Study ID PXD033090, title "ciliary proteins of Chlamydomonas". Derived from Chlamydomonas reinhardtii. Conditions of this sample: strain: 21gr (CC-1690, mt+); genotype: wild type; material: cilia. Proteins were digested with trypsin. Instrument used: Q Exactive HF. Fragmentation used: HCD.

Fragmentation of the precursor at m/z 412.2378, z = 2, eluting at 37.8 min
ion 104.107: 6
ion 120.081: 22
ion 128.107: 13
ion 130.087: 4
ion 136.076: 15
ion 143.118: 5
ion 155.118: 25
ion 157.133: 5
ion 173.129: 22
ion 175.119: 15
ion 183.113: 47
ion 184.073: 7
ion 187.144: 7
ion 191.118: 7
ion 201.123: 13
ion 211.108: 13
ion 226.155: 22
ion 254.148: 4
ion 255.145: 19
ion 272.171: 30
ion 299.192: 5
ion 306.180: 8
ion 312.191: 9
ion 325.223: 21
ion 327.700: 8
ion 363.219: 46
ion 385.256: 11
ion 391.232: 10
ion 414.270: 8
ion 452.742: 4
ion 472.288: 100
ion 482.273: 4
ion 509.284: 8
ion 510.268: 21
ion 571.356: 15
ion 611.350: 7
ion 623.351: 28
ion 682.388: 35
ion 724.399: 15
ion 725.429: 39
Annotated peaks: 120.081 imm F, 173.129 a(2), 175.119 y(1), 183.113 b(2)-H2O, 201.123 b(2), 510.268 y(4), 623.351 y(5), 724.399 y(6)
Sequence: VTLSTFR - 98%
Precursor mass error: +1.3 ppm
Matched intensity: 26%
Source protein: AAA+ ATPase domain-containing protein (CHLRE_14g627576v5, A0A2K3CYE9)
Location: 704-710
Species: Chlamydomonas reinhardtii
Neutral mass: 822.461 Da
Order not shown by the fragments: S4-F6